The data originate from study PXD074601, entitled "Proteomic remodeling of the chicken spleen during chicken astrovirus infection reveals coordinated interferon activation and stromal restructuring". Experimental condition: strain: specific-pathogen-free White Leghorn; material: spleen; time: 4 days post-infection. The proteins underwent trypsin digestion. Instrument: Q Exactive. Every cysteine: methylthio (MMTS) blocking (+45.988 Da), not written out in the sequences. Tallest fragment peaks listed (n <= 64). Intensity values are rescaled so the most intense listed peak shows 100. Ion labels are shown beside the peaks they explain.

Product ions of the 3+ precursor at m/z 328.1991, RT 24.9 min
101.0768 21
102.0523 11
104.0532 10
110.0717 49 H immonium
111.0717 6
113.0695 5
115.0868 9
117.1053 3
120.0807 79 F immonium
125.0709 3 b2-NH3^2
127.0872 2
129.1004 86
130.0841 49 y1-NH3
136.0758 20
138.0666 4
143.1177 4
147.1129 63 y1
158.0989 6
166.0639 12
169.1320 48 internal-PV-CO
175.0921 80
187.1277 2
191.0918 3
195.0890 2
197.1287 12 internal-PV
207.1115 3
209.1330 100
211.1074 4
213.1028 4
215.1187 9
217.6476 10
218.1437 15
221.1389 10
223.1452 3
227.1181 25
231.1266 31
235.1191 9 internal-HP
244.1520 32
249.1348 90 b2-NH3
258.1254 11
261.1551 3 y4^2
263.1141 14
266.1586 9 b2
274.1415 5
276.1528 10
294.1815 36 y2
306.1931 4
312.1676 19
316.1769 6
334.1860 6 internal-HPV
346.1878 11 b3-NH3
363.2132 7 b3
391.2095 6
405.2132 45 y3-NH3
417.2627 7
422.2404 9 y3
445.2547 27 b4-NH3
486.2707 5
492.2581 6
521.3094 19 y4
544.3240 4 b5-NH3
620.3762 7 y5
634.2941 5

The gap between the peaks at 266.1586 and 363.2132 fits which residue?
The peaks are 97.0546 apart, matching proline (P) with residue mass 97.0528.

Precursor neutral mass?
981.575 Da, found by subtracting 1.00728 from the m/z and multiplying the difference by 3.

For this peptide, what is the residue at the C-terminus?
Lysine (K)

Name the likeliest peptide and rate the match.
{"KHPVVQFK": "confident"}

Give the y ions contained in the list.
y1, y2, y3, y4 and y5.

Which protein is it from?
Adenosine deaminase (ADA, Q5ZKP6), residues 276 to 283.

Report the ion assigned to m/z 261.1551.
That peak, m/z 261.1551, is y4^2: the last 4 residues (VQFK), charge 2+.

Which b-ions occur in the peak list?
b2 and b3.